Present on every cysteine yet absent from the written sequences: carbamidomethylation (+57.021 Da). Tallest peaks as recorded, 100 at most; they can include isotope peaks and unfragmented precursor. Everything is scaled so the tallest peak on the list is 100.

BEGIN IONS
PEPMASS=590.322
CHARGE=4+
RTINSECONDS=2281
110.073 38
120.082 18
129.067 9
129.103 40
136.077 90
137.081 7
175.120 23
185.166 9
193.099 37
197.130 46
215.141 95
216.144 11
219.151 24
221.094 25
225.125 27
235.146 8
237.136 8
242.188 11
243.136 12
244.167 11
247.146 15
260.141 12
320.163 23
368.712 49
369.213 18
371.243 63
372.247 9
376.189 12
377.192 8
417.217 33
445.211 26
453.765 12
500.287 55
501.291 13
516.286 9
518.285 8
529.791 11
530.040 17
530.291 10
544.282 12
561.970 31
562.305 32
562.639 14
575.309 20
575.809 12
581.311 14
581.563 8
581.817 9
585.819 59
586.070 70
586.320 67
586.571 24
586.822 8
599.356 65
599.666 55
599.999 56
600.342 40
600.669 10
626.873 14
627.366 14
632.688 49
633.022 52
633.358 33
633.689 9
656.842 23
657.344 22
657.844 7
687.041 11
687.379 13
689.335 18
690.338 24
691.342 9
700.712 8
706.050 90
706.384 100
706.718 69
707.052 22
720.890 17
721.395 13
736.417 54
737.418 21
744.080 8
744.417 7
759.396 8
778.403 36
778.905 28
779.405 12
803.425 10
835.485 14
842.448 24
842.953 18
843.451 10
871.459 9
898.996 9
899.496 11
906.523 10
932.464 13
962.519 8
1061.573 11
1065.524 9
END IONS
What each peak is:
175.120 y1
371.243 y3
500.287 y4
599.356 y5
736.417 y6
368.712 y6++
835.485 y7
906.523 y8
453.765 y8++
518.285 y9++
575.309 y10++
656.842 y11++
720.890 y12++
778.403 y13++
842.448 y14++
561.970 y14+++
898.996 y15++
599.666 y15+++
632.688 y16+++
687.041 y17+++
706.050 y18+++
529.791 y18++++
243.136 b2
225.125 b2-H2O
445.211 b4-H2O
544.282 b5-H2O
803.425 b14-NH3++
871.459 b15-H2O++
215.141 a2
585.819 prec-H2O++++
586.070 prec-NH3++++
193.099 int(GY-CO)
197.130 int(PV)
221.094 int(GY)
237.136 int(VH)
242.188 int(LK)
320.163 int(GYV)
110.073 H immonium
136.077 Y immonium
137.081 Y immonium isotope
216.144 a2 isotope
369.213 y6++ isotope
372.247 y3 isotope
501.291 y4 isotope
530.040 y18++++ isotope
530.291 y18++++ 2nd isotope
562.305 y14+++ isotope
562.639 y14+++ 2nd isotope
575.809 y10++ isotope
586.320 prec-NH3++++ isotope
586.571 prec-NH3++++ 2nd isotope
586.822 prec-NH3++++ 3rd isotope
599.999 y15+++ isotope
633.022 y16+++ isotope
633.358 y16+++ 2nd isotope
633.689 y16+++ 3rd isotope
657.344 y11++ isotope
657.844 y11++ 2nd isotope
687.379 y17+++ isotope
706.384 y18+++ isotope
706.718 y18+++ 2nd isotope
707.052 y18+++ 3rd isotope
721.395 y12++ isotope
737.418 y6 isotope
778.905 y13++ isotope
779.405 y13++ 2nd isotope
842.953 y14++ isotope
843.451 y14++ 2nd isotope
899.496 y15++ isotope
Peptide matches:
- ELGYVLKDKYNEAVHVEPVR	very high, 99%
Chemical formula: C107H168N28O32
Calculated mass: 2357.2379 Da
Intensity explained: 83%
Bond coverage: 17 of 19
Organism: Homo sapiens
Residues whose order the peaks leave open: E1-L2, P18-V19

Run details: In terms of species, the sample is from Homo sapiens. The sample was digested using trypsin. The peptide ions were fragmented by HCD.